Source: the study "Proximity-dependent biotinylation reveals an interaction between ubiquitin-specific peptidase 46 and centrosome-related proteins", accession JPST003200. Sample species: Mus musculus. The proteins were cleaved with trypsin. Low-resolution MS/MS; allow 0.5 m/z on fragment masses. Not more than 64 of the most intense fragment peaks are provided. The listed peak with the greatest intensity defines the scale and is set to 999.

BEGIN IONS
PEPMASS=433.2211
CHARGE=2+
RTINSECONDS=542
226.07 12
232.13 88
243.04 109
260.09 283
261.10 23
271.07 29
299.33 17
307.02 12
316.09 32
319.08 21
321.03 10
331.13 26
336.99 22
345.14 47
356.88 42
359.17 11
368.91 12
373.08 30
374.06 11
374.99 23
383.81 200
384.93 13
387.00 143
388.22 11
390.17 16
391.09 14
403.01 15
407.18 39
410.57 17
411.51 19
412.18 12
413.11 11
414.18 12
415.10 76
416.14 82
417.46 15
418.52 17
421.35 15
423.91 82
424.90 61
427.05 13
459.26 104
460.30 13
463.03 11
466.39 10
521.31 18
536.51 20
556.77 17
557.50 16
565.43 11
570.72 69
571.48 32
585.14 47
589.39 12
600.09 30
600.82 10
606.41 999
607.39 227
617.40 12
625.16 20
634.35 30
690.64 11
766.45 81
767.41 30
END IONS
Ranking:
1. VC(cam)FNLGR	firm
Modified residues: carbamidomethylation on C2
Chemical formula: C37H60N12O10S
Calculated monoisotopic mass: 864.4276 Da
Intensity explained: 63%
Protein match: Dystrophia myotonica WD repeat-containing protein (Dmwd, Q08274)
Protein positions: 123-129
Protein's organism: Mus musculus
Order not fixed by the main ion series: G6-R7
Matched peaks: y5 606.41 | b2 260.09 | y5 isotope 607.39 | y6++ 383.81 | b2-NH3 243.04 | y4 459.26 | y2 or a2 232.13 | y6 766.45 | y3 345.14 | b3 407.18 | b5 634.35 | y6 isotope 767.41 | y4 isotope 460.30